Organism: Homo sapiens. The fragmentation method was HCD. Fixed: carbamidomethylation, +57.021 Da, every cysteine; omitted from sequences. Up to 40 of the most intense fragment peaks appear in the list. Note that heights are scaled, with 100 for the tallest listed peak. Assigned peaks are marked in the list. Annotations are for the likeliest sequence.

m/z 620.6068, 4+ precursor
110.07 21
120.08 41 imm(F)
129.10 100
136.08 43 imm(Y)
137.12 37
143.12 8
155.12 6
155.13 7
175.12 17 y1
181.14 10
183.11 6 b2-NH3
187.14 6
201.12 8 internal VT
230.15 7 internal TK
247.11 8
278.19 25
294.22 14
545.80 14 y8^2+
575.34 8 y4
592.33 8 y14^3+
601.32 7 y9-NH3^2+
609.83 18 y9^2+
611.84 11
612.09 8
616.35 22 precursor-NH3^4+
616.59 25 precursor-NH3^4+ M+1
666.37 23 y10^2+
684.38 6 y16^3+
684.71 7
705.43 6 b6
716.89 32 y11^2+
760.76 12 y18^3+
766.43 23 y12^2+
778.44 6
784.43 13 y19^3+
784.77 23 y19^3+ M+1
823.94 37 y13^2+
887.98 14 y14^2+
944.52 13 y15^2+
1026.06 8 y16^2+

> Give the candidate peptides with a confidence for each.
KATKYLKDVTLQKQCVPFRR (0.99)

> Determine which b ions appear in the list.
b6.

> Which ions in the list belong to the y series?
y1, y4, y8, y9, y10, y11, y12, y13, y14, y15, y16, y18 and y19.

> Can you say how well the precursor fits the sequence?
Theory gives m/z 620.6046; the error is then +3.5 ppm.